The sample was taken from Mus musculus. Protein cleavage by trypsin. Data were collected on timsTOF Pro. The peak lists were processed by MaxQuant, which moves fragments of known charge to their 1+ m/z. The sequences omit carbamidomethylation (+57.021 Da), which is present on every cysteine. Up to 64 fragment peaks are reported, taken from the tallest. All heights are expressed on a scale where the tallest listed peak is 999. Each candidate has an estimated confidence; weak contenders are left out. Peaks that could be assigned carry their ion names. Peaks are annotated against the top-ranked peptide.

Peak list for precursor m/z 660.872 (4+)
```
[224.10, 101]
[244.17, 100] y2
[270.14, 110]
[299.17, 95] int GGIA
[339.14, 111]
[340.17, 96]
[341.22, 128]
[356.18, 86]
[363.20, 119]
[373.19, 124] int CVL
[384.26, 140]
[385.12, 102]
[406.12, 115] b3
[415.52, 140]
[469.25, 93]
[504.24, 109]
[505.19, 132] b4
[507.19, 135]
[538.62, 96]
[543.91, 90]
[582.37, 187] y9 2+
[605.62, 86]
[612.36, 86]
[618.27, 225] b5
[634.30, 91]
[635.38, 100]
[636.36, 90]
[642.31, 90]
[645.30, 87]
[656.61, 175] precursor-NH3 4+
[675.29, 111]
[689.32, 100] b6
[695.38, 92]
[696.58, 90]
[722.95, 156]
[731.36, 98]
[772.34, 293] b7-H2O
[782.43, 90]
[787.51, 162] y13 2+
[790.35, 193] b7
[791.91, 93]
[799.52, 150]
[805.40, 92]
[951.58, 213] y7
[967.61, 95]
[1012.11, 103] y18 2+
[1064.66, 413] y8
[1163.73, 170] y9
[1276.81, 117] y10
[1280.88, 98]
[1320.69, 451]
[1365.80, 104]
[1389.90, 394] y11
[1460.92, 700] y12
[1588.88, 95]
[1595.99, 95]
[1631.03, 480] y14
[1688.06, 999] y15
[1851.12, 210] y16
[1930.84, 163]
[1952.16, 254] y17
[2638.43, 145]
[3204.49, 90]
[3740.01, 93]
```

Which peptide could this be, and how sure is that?
MNCVLATYGGIALLVLYFKLRPK
Confidence: confident

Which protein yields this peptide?
ATP synthase F(0) complex subunit k, mitochondrial (Atp5mk, Q78IK2), residues 28 to 50.

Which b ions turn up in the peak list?
b3, b4, b5, b6 and b7.

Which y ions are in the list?
y2, y7, y8, y9, y10, y11, y12, y13, y14, y15, y16, y17 and y18.